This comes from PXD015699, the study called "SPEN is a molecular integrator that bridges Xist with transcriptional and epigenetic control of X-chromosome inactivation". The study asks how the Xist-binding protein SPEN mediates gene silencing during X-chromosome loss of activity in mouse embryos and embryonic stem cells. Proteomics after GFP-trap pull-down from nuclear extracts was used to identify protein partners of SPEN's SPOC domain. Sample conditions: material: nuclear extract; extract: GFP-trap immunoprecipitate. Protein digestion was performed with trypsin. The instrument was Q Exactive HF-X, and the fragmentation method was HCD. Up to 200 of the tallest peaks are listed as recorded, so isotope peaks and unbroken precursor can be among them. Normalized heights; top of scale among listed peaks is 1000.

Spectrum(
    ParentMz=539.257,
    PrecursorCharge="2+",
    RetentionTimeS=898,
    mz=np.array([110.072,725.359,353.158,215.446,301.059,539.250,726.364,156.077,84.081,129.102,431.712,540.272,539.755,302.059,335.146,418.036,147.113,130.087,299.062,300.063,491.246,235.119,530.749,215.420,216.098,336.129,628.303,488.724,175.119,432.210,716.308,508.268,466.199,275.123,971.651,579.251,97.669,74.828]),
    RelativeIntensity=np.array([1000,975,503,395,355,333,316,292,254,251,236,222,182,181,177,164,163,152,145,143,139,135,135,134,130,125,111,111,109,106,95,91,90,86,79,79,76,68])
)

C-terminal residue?
K, that is, lysine.

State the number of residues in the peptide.
10 residues long.

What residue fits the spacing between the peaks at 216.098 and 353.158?
A residue mass of 137.059, that of histidine (H), matches the observed gap of 137.060.

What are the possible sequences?
TNHPHSAGEK (prob. 99%)

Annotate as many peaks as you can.
immonium K-NH3 at 84.081, immonium H at 110.072, y1-H2O at 129.102, y1-NH3 at 130.087, y1 at 147.113, b2 at 216.098, internal HP at 235.119, b3-H2O at 335.146, b3-NH3 at 336.129, b3 at 353.158, y8²⁺ at 431.712, y8²⁺+i at 432.210, b9²⁺ at 466.199, y5 at 491.246, p-NH3²⁺ at 530.749, internal PHSAGE at 579.251, y6 at 628.303, y7 at 725.359, y7+i at 726.364

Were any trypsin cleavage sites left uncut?
No site was missed.